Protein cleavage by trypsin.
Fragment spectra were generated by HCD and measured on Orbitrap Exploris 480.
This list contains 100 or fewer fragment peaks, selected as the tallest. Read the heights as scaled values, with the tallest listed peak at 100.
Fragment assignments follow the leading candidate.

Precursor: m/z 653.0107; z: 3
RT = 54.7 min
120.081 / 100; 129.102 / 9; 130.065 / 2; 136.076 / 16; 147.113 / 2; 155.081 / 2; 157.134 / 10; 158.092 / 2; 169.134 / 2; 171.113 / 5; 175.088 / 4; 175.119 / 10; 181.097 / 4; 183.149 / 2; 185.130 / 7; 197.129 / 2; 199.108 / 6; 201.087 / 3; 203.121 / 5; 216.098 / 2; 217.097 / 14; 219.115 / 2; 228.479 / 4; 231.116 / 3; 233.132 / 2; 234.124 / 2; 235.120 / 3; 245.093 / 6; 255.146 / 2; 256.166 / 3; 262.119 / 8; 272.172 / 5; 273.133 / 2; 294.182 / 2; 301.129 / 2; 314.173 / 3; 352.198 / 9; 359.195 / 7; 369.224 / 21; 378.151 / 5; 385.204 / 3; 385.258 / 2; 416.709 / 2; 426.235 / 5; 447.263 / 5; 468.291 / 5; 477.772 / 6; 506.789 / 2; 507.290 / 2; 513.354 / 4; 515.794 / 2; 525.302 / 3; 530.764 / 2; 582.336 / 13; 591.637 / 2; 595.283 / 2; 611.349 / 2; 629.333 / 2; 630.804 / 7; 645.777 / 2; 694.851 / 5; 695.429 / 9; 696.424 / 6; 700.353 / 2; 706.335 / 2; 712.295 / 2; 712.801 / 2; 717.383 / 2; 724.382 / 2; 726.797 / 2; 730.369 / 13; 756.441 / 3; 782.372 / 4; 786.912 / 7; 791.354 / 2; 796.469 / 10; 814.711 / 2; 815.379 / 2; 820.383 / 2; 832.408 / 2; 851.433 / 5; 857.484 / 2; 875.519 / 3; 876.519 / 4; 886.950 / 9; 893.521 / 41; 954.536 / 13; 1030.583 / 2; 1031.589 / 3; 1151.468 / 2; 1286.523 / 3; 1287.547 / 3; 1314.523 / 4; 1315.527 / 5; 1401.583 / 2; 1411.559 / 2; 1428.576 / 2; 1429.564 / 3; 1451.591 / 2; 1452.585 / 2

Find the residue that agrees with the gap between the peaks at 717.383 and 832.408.
The match is aspartate (D): gap 115.025, residue mass 115.027.

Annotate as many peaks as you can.
730.369 = y13 2+, 157.134 = a2, 175.119 = y1, 886.950 = y16 2+, 359.195 = y6 2+, 185.130 = b2, 630.804 = y11 2+, 786.912 = y14 2+, 694.851 = y12 2+, 851.433 = y15 2+, 256.166 = b3, 385.204 = b4, 717.383 = y6, 530.764 = y9 2+, 591.637 = y16 3+, 416.709 = y7 2+, 595.283 = y10 2+, 629.333 = y17 3+, 700.353 = y6-NH3, 815.379 = y7-NH3, 158.092 = y1-NH3, 832.408 = y7

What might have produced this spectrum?
- ALAEIAKAELDDTPMRGR (firm, 99%)